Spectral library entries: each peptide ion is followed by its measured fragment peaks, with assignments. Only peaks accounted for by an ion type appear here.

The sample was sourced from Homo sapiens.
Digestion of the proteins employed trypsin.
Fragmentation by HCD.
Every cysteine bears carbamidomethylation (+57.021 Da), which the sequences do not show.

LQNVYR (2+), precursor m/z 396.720
551.291 Th, 100 y(4)
662.323 Th, 27 y(5)-NH3
175.118 Th, 24 y(1)
242.149 Th, 19 b(2)
679.346 Th, 18 y(5)
225.122 Th, 16 b(2)-NH3
338.181 Th, 15 y(2)
534.265 Th, 14 y(4)-NH3
321.153 Th, 13 y(2)-NH3
437.248 Th, 10 y(3)
136.075 Th, 9 imm(Y)
158.092 Th, 6 y(1)-NH3
186.123 Th, 3 internal NV-CO
214.118 Th, 2 internal NV
Match probability: 0.99

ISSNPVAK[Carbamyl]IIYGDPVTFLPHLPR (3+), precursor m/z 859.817
619.368 Th, 100 y(5)
980.568 Th, 41 y(8)
1176.690 Th, 36 y(10)
879.521 Th, 24 y(7)
272.172 Th, 23 y(2)
732.452 Th, 19 y(6)
169.134 Th, 13 internal PV-CO
201.123 Th, 13 b(2)
1348.739 Th, 12 y(12)
953.543 Th, 10 b(9)
402.198 Th, 9 b(4)
197.129 Th, 9 internal PV
385.256 Th, 9 y(3)
136.076 Th, 9 imm(Y)
823.432 Th, 9 b(8)-NH3
173.128 Th, 9 a(2)
280.166 Th, 9 internal PVT-H2O
384.188 Th, 9 b(4)-H2O
336.119 Th, 8 internal YGD
840.459 Th, 8 b(8)
199.181 Th, 8 internal II-CO
552.350 Th, 8 internal PVAK[Carbamyl]I
1079.636 Th, 8 y(9)
439.266 Th, 8 internal PVAK[Carbamyl]
356.230 Th, 7 internal AK[Carbamyl]I
1511.801 Th, 7 y(13)
298.176 Th, 6 internal PVT
227.176 Th, 6 internal II
243.146 Th, 6 internal AK[Carbamyl]
270.145 Th, 6 b(3)-H2O
588.847 Th, 6 y(10)^2
598.320 Th, 6 b(6)
669.358 Th, 5 b(7)
665.436 Th, 5 internal PVAK[Carbamyl]II
449.203 Th, 5 internal IYGD
285.193 Th, 5 internal K[Carbamyl]I
522.314 Th, 4 y(4)
120.081 Th, 4 imm(F)
812.948 Th, 4 y(14)^2
756.405 Th, 4 y(13)^2
202.082 Th, 4 internal SN
268.166 Th, 4 internal PVA
1066.624 Th, 4 b(10)
310.187 Th, 4 y(5)^2
936.515 Th, 3 b(9)-NH3
1291.719 Th, 3 y(11)
175.119 Th, 3 y(1)
482.222 Th, 3 b(5)-NH3
445.245 Th, 3 internal PVTF
Match probability: 0.99